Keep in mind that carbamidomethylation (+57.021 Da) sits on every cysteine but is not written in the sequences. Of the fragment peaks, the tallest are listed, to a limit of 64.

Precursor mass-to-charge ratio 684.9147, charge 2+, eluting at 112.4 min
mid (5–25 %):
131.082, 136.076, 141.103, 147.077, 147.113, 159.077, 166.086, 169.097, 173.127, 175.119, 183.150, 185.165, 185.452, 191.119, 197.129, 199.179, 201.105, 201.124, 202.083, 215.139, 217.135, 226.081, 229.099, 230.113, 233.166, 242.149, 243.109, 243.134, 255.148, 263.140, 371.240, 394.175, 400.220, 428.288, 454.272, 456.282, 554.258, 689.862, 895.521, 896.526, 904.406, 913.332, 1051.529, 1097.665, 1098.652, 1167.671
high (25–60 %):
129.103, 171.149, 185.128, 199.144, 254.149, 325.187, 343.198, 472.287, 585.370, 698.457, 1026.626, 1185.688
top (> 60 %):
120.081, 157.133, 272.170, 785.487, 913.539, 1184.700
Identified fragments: 785.487 y7, 913.539 y8, 157.133 a2, 272.170 y2, 1184.700 y11, 325.187 b4-H2O, 1026.626 y9, 185.128 b2, 343.198 b4, 585.370 y5, 254.149 b3-H2O, 472.287 y4, 698.457 y6, 371.240 y3, 175.119 y1, 242.149 internal LQ, 896.526 y8-NH3, 1097.665 b11, 215.139 internal LT, 159.077 internal SA, 456.282 b5, 201.124 internal IS, 454.272 y4-H2O, 400.220 internal SALQ, 173.127 internal IS-CO, 255.148 y2-NH3, 1167.671 y11-NH3, 428.288 a5, 131.082 internal SA-CO, 197.129 internal VP
Putative peptide: AISALQSLLTVPR
Estimated confidence: almost certain
Lower-ranked matches: none
Modified residues: none
Chemical formula: C61H109N17O18
Calculated mass: 1367.8136 Da
Error: +0.9 ppm
Matched intensity: 63%
Bond coverage: 10 of 12
Measured neutral mass: 1367.815 Da
Order taken from the database: A1-I2, S3-A4

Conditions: The sample was digested using trypsin. The fragments were produced by HCD.